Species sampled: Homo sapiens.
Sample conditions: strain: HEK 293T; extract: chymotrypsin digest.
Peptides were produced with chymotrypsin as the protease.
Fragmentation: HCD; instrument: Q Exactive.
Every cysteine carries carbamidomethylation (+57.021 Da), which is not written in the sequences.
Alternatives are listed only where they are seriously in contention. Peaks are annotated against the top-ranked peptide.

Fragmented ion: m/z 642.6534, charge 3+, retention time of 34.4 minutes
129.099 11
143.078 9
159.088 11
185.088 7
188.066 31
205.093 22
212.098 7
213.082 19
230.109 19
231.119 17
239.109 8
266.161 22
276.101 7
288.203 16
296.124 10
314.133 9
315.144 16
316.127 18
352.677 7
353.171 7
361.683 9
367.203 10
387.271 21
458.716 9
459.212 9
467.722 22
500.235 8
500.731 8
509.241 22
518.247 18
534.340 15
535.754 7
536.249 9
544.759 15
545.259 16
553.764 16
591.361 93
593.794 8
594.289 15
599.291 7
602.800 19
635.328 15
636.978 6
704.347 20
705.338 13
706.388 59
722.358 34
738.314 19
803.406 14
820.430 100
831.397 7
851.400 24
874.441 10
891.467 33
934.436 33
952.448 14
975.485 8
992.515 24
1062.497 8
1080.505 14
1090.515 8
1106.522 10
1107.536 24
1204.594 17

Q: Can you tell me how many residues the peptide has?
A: It has 18 residues.

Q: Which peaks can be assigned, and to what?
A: y2 288.203, y3 387.271, y4 534.340, y5 591.361, y6 706.388, y7 820.430, y8 891.467, y9 992.515, y10 1107.536, y11 1204.594, y11++ 602.800, b2 266.161, b6 635.328, b7 722.358, b7++ 361.683, b9 934.436, b9++ 467.722, b10++ 518.247, b11 1106.522, b11++ 553.764, y7-NH3 803.406, y8-NH3 874.441, y9-NH3 975.485, y10-NH3 1090.515, y11-H2O++ 593.794, y11-NH3++ 594.289, b7-H2O 704.347, b7-H2O++ 352.677, b7-NH3++ 353.171, b9-H2O++ 458.716, b9-NH3++ 459.212, b10-H2O++ 509.241, b11-H2O++ 544.759, precursor-NH3+++ 636.978, internal PDT-H2O 296.124, internal PDT 314.133, b11-H2O++ isotope 545.259

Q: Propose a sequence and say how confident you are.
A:
- KHTGPNSPDTANDGFVRL (very strong, 99%)

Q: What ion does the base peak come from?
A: m/z 820.430 corresponds to y7, i.e. the last 7 residues (NDGFVRL), charge 1+.